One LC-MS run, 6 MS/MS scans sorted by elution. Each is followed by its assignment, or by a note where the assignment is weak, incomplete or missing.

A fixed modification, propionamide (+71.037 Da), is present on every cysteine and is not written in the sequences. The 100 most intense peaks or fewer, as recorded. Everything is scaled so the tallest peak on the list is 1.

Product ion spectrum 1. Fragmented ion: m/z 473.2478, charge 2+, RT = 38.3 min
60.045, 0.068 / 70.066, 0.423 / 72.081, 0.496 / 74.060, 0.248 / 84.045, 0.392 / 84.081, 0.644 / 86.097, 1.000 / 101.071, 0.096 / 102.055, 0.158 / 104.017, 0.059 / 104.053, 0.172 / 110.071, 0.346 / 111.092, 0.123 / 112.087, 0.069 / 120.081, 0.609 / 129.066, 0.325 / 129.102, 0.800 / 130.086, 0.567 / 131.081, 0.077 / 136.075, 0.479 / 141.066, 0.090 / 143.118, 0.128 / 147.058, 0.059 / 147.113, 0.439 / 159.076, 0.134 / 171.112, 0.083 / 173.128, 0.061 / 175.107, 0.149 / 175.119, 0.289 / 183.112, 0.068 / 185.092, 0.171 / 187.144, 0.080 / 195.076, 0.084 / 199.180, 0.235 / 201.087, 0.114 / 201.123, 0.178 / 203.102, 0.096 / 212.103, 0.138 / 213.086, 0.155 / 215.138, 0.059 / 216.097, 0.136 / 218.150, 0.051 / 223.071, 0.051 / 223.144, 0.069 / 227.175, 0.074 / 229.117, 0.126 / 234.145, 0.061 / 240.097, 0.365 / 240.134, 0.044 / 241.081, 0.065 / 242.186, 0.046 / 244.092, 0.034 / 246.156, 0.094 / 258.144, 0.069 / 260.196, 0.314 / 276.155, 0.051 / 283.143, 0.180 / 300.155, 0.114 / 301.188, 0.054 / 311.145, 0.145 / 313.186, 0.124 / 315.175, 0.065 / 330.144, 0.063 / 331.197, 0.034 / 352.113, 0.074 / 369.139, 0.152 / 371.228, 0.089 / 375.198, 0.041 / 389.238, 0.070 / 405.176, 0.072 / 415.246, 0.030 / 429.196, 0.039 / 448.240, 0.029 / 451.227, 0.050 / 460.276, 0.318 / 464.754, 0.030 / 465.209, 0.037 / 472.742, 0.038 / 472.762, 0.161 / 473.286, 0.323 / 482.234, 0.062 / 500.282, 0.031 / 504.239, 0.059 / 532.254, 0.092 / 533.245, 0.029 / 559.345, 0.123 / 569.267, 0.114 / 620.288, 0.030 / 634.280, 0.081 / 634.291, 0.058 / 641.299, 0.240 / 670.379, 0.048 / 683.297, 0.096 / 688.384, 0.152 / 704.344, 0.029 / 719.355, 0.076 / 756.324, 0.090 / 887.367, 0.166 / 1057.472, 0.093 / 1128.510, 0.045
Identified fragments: y1 147.113, y2 260.196, y3 389.238, y4 460.276, y5 559.345, y6 688.384, y1-H2O 129.102, y1-NH3 130.086, y2-H2O 242.186, y3-H2O 371.228, y6-H2O 670.379, b2-H2O 240.097, b2-NH3 241.081, b3-H2O 369.139, a1 102.055, int. EVA 300.155, int. EVAE 429.196, imm V 72.081, imm E-H2O 84.045, imm K-NH3 84.081, imm L/I 86.097, imm Q 101.071
Best hit: EQEVAELK [fairly confident, 90%]
Chemical formula: C40H68N10O16
Precursor mass error: -0.5 ppm
Intensity explained: 41%
Bond coverage: 6 of 7
Observed mass: 944.481 Da
Order not shown by the fragments: E1-Q2

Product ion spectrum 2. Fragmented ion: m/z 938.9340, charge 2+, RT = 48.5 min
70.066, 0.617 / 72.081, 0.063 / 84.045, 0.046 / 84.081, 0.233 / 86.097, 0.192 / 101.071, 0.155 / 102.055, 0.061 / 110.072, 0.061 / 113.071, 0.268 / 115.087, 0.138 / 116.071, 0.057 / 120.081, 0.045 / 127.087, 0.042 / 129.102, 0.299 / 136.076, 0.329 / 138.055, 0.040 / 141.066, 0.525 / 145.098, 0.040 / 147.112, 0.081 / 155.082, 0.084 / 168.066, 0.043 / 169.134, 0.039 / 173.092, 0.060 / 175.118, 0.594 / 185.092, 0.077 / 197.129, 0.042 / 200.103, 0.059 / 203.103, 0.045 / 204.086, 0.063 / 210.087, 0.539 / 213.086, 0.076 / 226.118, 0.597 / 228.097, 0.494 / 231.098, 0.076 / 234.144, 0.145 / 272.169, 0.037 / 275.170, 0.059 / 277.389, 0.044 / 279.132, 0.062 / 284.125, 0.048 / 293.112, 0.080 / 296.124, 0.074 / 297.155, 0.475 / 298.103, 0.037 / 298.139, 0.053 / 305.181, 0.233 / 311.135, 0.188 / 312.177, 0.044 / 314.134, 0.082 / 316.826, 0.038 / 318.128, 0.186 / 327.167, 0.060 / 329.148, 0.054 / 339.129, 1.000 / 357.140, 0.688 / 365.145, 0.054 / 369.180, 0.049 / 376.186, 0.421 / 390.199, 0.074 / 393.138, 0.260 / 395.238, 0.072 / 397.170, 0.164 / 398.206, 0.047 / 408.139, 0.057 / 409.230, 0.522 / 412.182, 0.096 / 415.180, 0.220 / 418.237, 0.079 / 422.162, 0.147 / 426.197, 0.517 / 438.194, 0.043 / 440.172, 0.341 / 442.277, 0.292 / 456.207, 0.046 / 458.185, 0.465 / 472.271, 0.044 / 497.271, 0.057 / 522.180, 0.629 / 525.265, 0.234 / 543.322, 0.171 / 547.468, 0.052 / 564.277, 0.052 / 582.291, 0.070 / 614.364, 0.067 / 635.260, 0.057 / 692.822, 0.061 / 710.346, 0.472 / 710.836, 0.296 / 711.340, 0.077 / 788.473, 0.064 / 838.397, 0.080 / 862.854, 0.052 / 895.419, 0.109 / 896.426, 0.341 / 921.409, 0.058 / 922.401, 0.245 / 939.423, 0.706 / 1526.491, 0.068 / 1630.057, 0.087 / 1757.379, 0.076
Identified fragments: y1 175.118, y2 312.177, y3 409.230, y7 838.397, y8 895.419, y13++ 710.346, b1 141.066, b2 228.097, b3 357.140, b4 458.185, b2-H2O 210.087, b3-H2O 339.129, b4-H2O 440.172, a1 113.071, a2 200.103, a3 329.148, int. GP-CO 127.087, int. GP 155.082, int. ET-CO 203.103, int. ET-H2O 213.086, int. PQ 226.118, int. ET 231.098, int. PQA 297.155, int. SET 318.128, int. TPQ 327.167, int. TPQA 398.206, int. SETP 415.180, int. PQAE 426.197, int. ETPQ 456.207, int. PQAEV 525.265, int. PQAEVG 582.291, imm P 70.066, imm V 72.081, imm E-H2O 84.045, imm Q 101.071, imm E 102.055, imm H 110.072
Best hit: (carb)-PSETPQAEVGPTGCPHR [fairly confident, 90%]
Chemical formula: C77H121N25O28S
Precursor mass error: +0.0 ppm
Intensity explained: 56%
Bond coverage: 9 of 16
Observed mass: 1875.853 Da
Order not shown by the fragments: P5-V9, P11-C14

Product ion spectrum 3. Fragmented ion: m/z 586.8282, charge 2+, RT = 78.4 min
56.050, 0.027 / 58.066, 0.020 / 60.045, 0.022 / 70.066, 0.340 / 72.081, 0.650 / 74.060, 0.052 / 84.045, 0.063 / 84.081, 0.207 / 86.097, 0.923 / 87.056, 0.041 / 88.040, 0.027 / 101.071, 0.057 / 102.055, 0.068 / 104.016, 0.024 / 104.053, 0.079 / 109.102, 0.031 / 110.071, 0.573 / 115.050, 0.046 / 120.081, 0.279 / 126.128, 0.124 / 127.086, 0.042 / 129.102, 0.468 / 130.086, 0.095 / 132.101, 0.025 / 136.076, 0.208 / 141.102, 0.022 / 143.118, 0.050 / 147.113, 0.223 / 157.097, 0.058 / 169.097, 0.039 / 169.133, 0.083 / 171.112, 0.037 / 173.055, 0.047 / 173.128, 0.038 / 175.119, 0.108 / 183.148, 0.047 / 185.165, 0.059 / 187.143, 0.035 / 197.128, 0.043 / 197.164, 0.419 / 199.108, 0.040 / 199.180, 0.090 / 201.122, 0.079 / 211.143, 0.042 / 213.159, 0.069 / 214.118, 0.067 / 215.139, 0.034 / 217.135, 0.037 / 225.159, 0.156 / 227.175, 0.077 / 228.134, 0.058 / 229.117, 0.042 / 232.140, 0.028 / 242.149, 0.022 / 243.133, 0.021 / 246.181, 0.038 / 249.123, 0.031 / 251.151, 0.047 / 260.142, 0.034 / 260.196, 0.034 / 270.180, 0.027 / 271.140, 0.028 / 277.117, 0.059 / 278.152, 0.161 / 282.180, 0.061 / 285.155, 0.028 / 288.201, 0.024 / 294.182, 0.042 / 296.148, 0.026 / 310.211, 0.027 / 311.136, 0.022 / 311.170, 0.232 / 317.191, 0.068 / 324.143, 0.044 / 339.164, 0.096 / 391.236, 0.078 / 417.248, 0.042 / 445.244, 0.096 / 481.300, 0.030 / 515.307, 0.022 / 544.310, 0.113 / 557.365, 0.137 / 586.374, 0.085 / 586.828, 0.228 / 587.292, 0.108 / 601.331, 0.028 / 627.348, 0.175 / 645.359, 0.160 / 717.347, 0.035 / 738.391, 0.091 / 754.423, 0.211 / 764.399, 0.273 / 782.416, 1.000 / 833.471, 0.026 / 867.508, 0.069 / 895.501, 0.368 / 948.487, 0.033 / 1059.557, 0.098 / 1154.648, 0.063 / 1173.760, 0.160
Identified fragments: y1 147.113, y2 278.152, y3 391.236, b1 157.097, b5 544.310, b6 645.359, b7 782.416, b8 895.501, y1-NH3 130.086, y2-H2O 260.142, b3-H2O 311.170, b6-H2O 627.348, b7-H2O 764.399, a1 129.102, a7 754.423, a8 867.508, parent++ 586.828, int. HI 251.151, imm S 60.045, imm T 74.060, imm K-NH3 84.081, imm L/I 86.097, imm M 104.053, imm H 110.071
Best hit: (carb)-LTASKTHIMK [fairly confident, 90%]
Chemical formula: C50H89N15O15S
Precursor mass error: +3.0 ppm
Intensity explained: 51%
Bond coverage: 6 of 9
Observed mass: 1171.642 Da
Order not shown by the fragments: T2-K5

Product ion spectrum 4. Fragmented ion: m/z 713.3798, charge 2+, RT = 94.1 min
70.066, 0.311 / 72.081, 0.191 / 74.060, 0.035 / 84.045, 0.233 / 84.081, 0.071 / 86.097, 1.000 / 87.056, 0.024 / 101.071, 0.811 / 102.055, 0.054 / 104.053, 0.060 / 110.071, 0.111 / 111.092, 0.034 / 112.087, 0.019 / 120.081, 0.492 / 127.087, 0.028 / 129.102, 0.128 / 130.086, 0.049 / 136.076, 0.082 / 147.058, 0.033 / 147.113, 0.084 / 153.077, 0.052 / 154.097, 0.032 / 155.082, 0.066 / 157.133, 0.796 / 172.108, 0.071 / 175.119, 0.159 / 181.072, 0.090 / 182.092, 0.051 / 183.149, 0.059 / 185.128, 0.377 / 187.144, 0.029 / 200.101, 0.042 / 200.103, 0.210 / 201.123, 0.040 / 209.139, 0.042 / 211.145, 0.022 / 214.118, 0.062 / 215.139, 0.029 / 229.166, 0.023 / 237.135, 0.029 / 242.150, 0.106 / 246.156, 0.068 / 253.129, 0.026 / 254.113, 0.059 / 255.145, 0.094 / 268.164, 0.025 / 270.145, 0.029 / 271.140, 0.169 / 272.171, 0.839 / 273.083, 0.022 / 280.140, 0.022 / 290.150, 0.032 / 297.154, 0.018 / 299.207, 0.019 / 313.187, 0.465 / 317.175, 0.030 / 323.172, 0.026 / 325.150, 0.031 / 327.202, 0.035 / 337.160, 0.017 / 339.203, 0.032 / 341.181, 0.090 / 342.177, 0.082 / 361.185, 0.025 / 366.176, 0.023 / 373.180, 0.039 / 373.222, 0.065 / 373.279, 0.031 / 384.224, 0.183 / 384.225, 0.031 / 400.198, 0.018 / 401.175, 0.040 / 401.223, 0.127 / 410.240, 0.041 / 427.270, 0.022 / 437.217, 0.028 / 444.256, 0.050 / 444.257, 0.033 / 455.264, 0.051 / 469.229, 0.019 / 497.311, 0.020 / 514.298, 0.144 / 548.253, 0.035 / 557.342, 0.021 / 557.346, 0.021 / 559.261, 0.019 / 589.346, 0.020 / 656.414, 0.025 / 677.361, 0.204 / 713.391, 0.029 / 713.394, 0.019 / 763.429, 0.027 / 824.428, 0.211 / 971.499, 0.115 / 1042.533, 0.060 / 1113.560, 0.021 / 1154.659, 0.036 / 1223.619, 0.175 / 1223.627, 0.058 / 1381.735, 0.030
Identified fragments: no assignments
Best hit: unidentified
Observed mass: 1424.745 Da

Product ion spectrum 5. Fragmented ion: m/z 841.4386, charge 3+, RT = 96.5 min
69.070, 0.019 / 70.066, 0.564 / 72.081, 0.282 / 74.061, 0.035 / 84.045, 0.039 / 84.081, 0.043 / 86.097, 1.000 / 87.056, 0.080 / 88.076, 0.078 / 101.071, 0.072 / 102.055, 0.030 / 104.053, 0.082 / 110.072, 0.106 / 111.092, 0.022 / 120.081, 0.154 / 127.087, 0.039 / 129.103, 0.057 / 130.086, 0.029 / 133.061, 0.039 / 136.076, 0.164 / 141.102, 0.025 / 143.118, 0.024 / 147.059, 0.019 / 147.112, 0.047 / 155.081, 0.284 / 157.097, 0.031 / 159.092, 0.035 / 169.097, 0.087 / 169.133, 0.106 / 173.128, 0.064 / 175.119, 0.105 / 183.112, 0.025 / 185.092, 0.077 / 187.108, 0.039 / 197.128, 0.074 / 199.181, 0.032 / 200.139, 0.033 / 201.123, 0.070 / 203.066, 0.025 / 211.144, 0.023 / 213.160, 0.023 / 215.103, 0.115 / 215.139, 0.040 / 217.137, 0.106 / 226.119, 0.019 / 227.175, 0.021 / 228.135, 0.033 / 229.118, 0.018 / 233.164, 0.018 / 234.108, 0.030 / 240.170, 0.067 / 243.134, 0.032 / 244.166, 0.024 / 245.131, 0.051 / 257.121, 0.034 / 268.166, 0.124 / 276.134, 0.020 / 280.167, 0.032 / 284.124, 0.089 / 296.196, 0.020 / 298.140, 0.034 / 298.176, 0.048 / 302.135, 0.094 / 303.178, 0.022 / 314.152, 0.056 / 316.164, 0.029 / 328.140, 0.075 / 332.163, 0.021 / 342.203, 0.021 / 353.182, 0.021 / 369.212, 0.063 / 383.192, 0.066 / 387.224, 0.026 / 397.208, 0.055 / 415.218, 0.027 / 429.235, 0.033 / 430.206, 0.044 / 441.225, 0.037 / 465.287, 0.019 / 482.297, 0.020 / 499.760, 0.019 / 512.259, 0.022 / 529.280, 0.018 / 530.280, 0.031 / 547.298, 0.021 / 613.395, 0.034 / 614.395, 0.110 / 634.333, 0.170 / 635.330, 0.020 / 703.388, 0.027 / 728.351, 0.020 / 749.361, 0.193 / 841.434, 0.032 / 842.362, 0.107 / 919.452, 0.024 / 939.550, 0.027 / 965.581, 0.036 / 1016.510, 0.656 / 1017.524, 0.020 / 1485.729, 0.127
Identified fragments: y1 175.119, y2 303.178, y4 547.298, y5 634.333, y6 749.361, y9 1016.510, b2 215.103, b3 302.135, b4 415.218, y4-NH3 530.280, y9-H2O++ 499.760, y13-H2O++ 728.351, b3-H2O 284.124, b4-H2O 397.208, a2 187.108, a4 387.224, parent+++ 841.434, int. PG-CO 127.087, int. PG 155.081, int. SI-CO 173.128, int. SI-H2O 183.112, int. LT-H2O 197.128, int. IL-CO 199.181, int. NL-CO 200.139, int. SI 201.123, int. DS 203.066, int. LP 211.144, int. LT 215.139, int. ML-CO 217.137, int. IL 227.175, int. NL 228.135, int. IN(deam) 229.118, int. ML 245.131, int. LPG 268.166, int. SML-H2O 314.152, int. SML 332.163, int. PGIN(deam) 383.192, int. DSIL 429.235, imm P 70.066, imm V 72.081, imm T 74.061, imm Q-NH3 84.045, imm L/I 86.097, imm N 87.056, imm Q 101.071, imm M 104.053, imm H 110.072
Best hit: VDSILLTHIGDDNLPGIN(deam)SMLQR [fairly confident, 90%]
Chemical formula: C108H180N30O37S
Precursor mass error: +3.7 ppm
Intensity explained: 69%
Bond coverage: 9 of 22
Observed mass: 2521.294 Da
Order not shown by the fragments: V1-D2, L5-L14, P15-I17, M20-L21

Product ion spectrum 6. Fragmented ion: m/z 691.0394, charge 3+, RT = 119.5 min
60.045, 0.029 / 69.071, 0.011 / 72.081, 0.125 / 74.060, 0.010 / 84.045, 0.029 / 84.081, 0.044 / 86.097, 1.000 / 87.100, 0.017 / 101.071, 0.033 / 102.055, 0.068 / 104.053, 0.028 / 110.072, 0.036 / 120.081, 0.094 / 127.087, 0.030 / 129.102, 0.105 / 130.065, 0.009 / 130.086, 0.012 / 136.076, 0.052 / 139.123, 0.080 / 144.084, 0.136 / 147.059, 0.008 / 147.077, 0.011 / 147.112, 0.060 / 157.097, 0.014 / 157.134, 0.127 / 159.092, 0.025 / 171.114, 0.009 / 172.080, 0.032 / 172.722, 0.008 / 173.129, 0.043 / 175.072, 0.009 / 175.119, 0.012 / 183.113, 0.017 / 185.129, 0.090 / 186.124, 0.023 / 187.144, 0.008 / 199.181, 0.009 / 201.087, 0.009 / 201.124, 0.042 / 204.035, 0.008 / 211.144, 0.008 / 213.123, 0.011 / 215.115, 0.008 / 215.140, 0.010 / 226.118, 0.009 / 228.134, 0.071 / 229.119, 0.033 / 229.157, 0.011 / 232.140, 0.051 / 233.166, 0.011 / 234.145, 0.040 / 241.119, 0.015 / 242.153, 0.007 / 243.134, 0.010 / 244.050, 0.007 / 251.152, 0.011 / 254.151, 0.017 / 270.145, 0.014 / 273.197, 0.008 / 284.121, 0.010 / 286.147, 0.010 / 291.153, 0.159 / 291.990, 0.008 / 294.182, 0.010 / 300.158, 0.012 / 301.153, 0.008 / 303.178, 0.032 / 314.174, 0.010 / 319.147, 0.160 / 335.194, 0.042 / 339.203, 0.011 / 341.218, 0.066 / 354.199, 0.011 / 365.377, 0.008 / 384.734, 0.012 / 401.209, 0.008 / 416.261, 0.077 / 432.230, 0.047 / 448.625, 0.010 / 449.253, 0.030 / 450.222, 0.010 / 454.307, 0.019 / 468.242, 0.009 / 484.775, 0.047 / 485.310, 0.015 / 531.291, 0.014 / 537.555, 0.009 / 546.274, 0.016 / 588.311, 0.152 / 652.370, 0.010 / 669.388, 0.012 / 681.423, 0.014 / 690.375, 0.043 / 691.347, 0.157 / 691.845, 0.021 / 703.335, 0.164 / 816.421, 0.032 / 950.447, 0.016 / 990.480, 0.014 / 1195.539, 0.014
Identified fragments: y1 175.119, y2 232.140, y3 303.178, y4 416.261, y5 531.291, y6 588.311, y7 703.335, y8 816.421, y10 990.480, b2 228.134, b6 669.388, b7++ 384.734, b8++ 449.253, b9++ 484.775, y2-NH3 215.115, y3-NH3 286.147, b4-NH3 468.242, b6-NH3 652.370, int. SS-CO 147.077, int. LA-CO 157.134, int. AV 171.114, int. LS-CO 173.129, int. SS 175.072, int. LS-H2O 183.113, int. LA 185.129, int. EA 201.087, int. LS 201.124, int. IE-CO 215.140, int. VE 229.119, int. IE 243.134, int. AVE 300.158, imm S 60.045, imm V 72.081, imm E-H2O 84.045, imm K-NH3 84.081, imm L/I 86.097, imm E 102.055, imm L/I 13C 87.100
Best hit: (carb)-AIEKLAVEALSSLDGDLAGR [fairly confident, 90%]
Chemical formula: C88H151N25O32
Precursor mass error: +0.3 ppm
Intensity explained: 57%
Bond coverage: 14 of 19
Observed mass: 2070.096 Da
Order not shown by the fragments: A1-I2, E3-A6

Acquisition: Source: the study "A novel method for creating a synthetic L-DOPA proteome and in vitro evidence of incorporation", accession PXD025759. The sample analysed here came from Homo sapiens. SH-SY5Y pellets lysed in urea/thiourea/C7BzO, reduced (TCEP), acrylamide-alkylated, trypsin digested, C18 cleaned; pooled digest reacted with tyrosinase (borate, ascorbate, hydroxylamine, 30 °C 4 h), 3 kDa filtered; nanoLC C18 140 min, Q Exactive Plus DDA top12. Sample details: strain: SH-SY5Y; material: cell lysate tryptic digest (pooled, untreated cells); treatment: none (unconverted control digest); dose: none. Digestion: trypsin.